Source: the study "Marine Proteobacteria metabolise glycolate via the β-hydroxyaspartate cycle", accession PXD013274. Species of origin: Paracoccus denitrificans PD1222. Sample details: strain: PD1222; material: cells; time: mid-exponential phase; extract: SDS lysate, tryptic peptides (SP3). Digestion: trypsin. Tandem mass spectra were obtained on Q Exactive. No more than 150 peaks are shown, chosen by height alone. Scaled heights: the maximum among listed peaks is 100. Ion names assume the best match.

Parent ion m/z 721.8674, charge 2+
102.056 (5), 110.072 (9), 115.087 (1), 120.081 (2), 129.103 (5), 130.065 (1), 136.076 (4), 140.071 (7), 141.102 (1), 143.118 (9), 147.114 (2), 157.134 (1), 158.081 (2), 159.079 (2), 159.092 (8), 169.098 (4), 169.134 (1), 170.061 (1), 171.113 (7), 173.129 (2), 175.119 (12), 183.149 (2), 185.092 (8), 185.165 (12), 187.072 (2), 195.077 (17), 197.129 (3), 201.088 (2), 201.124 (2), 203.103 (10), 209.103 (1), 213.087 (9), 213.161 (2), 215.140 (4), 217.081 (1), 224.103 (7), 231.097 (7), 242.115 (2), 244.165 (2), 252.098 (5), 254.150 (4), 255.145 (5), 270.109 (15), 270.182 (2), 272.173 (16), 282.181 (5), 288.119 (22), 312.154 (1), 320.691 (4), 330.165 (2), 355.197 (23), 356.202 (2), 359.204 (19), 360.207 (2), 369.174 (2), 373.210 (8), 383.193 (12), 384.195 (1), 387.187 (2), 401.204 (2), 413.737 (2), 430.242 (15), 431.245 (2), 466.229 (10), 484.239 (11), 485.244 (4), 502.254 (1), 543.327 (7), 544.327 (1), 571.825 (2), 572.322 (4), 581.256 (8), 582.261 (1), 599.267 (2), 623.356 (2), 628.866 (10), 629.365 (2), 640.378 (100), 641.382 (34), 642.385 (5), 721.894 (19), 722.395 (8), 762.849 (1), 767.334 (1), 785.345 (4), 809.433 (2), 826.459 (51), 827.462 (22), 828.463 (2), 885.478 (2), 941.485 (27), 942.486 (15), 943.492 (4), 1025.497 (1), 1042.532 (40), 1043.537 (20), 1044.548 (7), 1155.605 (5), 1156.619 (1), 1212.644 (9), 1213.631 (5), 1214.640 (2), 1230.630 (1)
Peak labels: 175.119 = y1, 272.173 = y2, 359.204 = y3, 430.242 = y4, 543.327 = y5, 640.378 = y6, 320.691 = y6++, 826.459 = y7, 413.737 = y7++, 941.485 = y8, 1042.532 = y9, 1155.605 = y10, 1212.644 = y11, 231.097 = b2, 288.119 = b3, 401.204 = b4, 502.254 = b5, 255.145 = y2-NH3, 623.356 = y6-NH3, 809.433 = y7-NH3, 1025.497 = y9-NH3, 213.087 = b2-H2O, 270.109 = b3-H2O, 383.193 = b4-H2O, 484.239 = b5-H2O, 599.267 = b6-H2O, 785.345 = b7-H2O, 102.056 = a1, 203.103 = a2, 373.210 = a4, 143.118 = int. GL-CO, 171.113 = int. GL, 185.092 = int. SP, 197.129 = int. LT-H2O, 215.140 = int. LT, 217.081 = int. TD, 282.181 = int. PIA, 312.154 = int. LTD-H2O, 330.165 = int. LTD, 387.187 = int. GLTD, 159.092 = imm W, 360.207 = y3 13C, 384.195 = b4-H2O 13C, 431.245 = y4 13C, 485.244 = b5-H2O 13C, 544.327 = y5 13C, 641.382 = y6 13C, 642.385 = y6 13C2, 827.462 = y7 13C, 828.463 = y7 13C2, 942.486 = y8 13C, 943.492 = y8 13C2, 1043.537 = y9 13C, 1044.548 = y9 13C2
First choice: ETGLTDWPIASPR (confidence 99%)
Calculated monoisotopic mass: 1441.7201 Da
Error: +0.1 ppm
Share of listed intensity explained: 74%
Bonds covered: 11 of 12
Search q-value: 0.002
Source protein: ABC transporter related protein (Pden_0034, A1AY07)
Neutral mass: 1441.720 Da
Residues the ladder does not order: E1-T2